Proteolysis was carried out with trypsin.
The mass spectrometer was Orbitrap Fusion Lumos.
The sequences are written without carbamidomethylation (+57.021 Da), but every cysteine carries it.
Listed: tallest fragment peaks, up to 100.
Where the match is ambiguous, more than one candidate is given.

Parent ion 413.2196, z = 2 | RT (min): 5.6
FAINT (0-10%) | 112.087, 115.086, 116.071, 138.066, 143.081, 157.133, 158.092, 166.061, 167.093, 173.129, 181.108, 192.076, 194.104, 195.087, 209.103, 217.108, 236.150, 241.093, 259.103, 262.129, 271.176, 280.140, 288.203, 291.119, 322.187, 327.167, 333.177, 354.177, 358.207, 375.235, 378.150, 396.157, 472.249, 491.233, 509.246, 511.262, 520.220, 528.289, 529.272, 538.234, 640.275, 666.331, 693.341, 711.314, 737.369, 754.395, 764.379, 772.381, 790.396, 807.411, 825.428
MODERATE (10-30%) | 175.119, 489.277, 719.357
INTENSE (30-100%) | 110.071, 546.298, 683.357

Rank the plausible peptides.
AHANGSIR
Reliability: 0.95
Alternative assignments: AHAGNSIR [0.05]
These differ by one swap of neighbours.

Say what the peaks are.
546.298 → y5+
110.071 → imm(H)
175.119 → y1+
754.395 → y7+
262.129 → b3-H2O+
209.103 → b2+
280.140 → b3+
529.272 → y5-NH3+
825.428 → precursor+
158.092 → y1-NH3+
375.235 → y3+
181.108 → a2+
259.103 → internal NGS
271.176 → y2-NH3+
358.207 → y3-NH3+
288.203 → y2+
241.093 → internal NGS-H2O
538.234 → b6+
528.289 → y5-H2O+
112.087 → imm(R-NH3)
737.369 → y7-NH3+
520.220 → b6-H2O+

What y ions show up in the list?
y1, y2, y3, y5 and y7.